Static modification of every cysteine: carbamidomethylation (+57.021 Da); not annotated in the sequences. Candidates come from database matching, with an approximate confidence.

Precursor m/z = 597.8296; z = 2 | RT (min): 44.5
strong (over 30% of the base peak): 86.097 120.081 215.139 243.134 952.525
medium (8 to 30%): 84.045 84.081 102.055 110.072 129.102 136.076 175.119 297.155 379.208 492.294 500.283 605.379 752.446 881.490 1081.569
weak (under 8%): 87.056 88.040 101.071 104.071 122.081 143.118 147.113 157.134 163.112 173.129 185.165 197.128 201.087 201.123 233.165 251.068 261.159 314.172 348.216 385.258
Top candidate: LEAEFLLGFR - very strong
Modified residues: none | Elemental formula: C57H87N13O15 | Precursor mass error: +0.2 ppm | Share of listed intensity explained: 70% | Bond coverage: 8 of 9 | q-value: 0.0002 | Stretches of unproven order: G8-F9
Fragment annotation: 84.045 = E-18 immonium | 86.097 = L/I immonium | 102.055 = E immonium | 120.081 = F immonium | 175.119 = y1 | 201.087 = EA internal | 215.139 = a2 | 233.165 = FL-28 internal | 243.134 = b2 | 261.159 = FL internal | 314.172 = b3 | 379.208 = y3 | 492.294 = y4 | 605.379 = y5 | 752.446 = y6 | 881.490 = y7 | 952.525 = y8 | 1081.569 = y9

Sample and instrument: Species: Pocillopora acuta. Experimental condition: material: whole larvae (pool of 10); time: stage 4 settler. The proteins were cleaved with trypsin. Spectra were recorded on Q Exactive HF using HCD fragmentation.